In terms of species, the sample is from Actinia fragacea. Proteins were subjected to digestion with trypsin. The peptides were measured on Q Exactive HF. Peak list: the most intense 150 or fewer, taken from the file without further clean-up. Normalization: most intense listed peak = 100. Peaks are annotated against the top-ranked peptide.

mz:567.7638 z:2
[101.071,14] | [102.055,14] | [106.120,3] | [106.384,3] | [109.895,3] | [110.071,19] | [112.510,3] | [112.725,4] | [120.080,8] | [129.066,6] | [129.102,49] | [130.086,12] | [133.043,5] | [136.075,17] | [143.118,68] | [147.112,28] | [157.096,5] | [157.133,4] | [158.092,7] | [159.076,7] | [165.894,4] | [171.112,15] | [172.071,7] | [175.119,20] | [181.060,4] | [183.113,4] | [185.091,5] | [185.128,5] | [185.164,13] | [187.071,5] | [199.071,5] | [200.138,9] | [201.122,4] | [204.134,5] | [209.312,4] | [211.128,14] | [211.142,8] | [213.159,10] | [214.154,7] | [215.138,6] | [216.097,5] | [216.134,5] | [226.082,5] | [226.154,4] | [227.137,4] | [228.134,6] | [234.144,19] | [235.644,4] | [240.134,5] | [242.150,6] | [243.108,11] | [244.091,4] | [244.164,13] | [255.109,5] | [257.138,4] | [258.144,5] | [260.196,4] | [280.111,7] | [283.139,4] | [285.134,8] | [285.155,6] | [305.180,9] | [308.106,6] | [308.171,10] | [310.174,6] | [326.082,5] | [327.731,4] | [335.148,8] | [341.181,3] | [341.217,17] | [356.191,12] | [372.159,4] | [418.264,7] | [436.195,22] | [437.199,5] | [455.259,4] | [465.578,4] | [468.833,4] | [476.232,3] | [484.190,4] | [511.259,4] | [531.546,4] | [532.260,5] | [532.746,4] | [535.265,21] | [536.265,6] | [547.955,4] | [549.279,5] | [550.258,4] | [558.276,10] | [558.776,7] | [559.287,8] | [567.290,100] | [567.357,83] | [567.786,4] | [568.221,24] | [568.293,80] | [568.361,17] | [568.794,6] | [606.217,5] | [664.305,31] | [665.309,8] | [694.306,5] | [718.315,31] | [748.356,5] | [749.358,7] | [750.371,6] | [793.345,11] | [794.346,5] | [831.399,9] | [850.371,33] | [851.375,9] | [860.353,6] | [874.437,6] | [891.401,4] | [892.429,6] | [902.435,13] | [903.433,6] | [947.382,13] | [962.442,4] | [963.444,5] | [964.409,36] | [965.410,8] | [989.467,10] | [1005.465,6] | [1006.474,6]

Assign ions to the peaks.
a2 143.118
y8 964.409
y7 850.371
y5 664.305
y3 436.195
y4 535.265
y1 175.119
b2 171.112
Imm-E 102.055
y8-NH3 947.382
y6 793.345
y7 isotope 851.375
y8 isotope 965.410
y5 isotope 665.309
y2 335.148
y1-NH3 158.092
b3 285.155
y4 isotope 536.265
y3 isotope 437.199
y6 isotope 794.346
Imm-C(cam) 133.043

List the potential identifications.
GINGEEVTC(cam)R, 99%

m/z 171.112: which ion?
Assignment for m/z 171.112: b2, i.e. the first 2 residues (GI), charge 1+.